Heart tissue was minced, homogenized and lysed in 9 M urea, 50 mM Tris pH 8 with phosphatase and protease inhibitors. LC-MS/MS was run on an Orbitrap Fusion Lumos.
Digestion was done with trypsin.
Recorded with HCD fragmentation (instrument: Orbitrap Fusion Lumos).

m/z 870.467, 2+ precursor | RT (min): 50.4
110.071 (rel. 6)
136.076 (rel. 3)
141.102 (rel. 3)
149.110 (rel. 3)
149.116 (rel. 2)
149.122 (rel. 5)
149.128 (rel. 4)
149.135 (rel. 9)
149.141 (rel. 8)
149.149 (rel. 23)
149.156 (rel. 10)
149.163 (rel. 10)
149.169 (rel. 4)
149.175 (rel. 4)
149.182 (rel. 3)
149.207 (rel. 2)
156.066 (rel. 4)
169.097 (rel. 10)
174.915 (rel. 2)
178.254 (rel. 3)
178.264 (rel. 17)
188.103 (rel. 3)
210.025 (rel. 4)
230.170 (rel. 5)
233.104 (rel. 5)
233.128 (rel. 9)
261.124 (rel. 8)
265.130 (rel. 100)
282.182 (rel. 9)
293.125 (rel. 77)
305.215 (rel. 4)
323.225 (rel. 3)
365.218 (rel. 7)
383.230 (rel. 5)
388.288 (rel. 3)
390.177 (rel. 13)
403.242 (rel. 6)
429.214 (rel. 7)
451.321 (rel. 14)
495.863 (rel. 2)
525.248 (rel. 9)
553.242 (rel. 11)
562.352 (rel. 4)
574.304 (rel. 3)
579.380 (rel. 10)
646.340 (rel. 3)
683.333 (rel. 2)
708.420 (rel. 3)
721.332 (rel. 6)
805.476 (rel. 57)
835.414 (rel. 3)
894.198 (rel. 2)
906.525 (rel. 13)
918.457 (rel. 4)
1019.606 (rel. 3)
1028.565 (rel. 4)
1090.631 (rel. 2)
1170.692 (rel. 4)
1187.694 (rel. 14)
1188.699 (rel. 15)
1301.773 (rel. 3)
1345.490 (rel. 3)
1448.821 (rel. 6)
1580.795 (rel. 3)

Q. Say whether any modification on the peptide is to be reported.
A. Yes, list acetylation on the N-terminus and a TMTpro tag on K12.

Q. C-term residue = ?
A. Lysine (K).

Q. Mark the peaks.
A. y1+ +K[TMTpro] at 451.321, y2+ +Q at 579.380, y3+ +E at 708.420, y4+ +P at 805.476, y5+ +T at 906.525, y6+ +L at 1019.606, y7+ +A at 1090.631, y8+ +P at 1187.694, b6+ at 721.332, y2-NH3+ at 562.352, PAL internal at 282.182, PALT internal at 383.230, PYPA internal at 429.214, immonium Y at 136.076, intact tag at 305.215, y8+ 13C at 1188.699

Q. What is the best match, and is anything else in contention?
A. [Acetyl]-SYPYPALTPEQK[TMTpro] (99%)

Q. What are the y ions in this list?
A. y1, y2, y3, y4, y5, y6, y7 and y8.

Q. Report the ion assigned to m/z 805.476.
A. Ion: y4+. m/z: 805.476. Corresponds to the last 4 residues (PEQK), charge 1+.